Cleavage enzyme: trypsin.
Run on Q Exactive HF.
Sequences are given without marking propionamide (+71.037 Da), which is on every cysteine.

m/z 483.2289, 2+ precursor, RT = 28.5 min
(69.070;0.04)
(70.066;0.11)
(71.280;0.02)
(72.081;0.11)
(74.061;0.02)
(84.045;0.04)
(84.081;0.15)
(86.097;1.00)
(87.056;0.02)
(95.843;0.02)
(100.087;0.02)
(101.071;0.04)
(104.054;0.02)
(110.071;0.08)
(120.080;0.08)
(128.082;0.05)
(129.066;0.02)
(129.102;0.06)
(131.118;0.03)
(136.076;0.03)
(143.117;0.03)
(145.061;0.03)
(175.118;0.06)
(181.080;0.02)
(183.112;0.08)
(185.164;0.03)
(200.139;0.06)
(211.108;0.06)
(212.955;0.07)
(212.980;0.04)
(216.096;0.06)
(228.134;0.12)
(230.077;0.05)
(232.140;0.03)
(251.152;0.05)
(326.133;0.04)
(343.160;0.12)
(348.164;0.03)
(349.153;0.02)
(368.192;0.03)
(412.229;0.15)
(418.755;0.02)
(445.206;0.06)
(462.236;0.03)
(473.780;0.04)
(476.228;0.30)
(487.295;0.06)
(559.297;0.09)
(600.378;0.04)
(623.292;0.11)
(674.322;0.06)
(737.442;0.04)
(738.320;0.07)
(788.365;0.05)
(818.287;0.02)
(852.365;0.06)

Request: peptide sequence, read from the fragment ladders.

Converting the precursor at m/z 483.2289 (2+) to neutral mass gives 964.443 Da.

From a start of water plus a proton (19.018), the y ions read from the C-terminal end:
y1 175.118: +156.100 = R
y2 232.140: +57.022 = G
y4 476.228: +244.088 = a gap that may be D + E, or M(+15.99) + P (this step gives no order)
y5 623.292: +147.064 = F
y6 738.320: +115.028 = D
y7 852.365: +114.045 = N
The whole peptide (MH+) lies 113.09 above the last y ion, matching L/I

b series from the N-terminal end, starting value H+ (1.007):
b2 228.134: +227.127 = a gap that may be A + R, or L/I + N, or Q + V (this step gives no order)
b3 343.160: +115.026 = D

Putting the steps together: LNDF[244.088 Da]GR. This is not a full sequence. Mass does not tell L from I, so L stands for either.

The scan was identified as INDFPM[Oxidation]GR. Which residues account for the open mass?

- PM[Oxidation]: calculated 244.088, observed 244.088
Its calculated mass is 964.444 Da, and the precursor gives 964.443.

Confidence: 98%
Fragment annotation:
175.118,y1
232.140,y2
476.228,y4
623.292,y5
738.320,y6
852.365,y7
228.134,b2
343.160,b3
412.229,y4-CH4SO
559.297,y5-CH4SO
674.322,y6-CH4SO
788.365,y7-CH4SO
211.108,b2-NH3
326.133,b3-NH3
200.139,a2
230.077,internal-ND
70.066,imm. P
86.097,imm. L/I
87.056,imm. N
104.054,imm. M
120.080,imm. F